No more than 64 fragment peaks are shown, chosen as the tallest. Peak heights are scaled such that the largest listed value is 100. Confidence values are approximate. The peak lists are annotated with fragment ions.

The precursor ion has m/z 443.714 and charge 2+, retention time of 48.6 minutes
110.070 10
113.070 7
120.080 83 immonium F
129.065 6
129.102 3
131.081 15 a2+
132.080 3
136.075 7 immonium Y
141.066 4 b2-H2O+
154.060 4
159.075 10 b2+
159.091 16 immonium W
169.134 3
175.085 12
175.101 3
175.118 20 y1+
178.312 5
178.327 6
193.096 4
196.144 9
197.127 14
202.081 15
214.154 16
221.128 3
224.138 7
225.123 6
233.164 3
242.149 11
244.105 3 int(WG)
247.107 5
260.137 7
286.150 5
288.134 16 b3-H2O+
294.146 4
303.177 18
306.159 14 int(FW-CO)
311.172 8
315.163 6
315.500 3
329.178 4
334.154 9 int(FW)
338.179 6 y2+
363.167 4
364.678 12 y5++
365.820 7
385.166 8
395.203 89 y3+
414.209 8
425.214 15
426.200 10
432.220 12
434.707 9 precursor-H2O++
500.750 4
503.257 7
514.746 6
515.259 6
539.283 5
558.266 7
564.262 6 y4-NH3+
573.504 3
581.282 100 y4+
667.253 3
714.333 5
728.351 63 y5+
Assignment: GTFWGYR (98%)
Mods: none
Molecular formula: C43H55N11O10
Intensity explained: 60%
Backbone bonds with an ion: 5 of 6
Specificity: one end was not made by the enzyme

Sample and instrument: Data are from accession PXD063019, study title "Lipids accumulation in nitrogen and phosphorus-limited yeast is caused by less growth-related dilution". The study's record names Yarrowia lipolytica and Rhodotorula toruloides. Experimental condition: strain: IFO0880; material: cells; method: label-free data-dependent acquisition, Orbitrap Fusion Lumos. The proteins were cleaved with trypsin. Frag. method: HCD.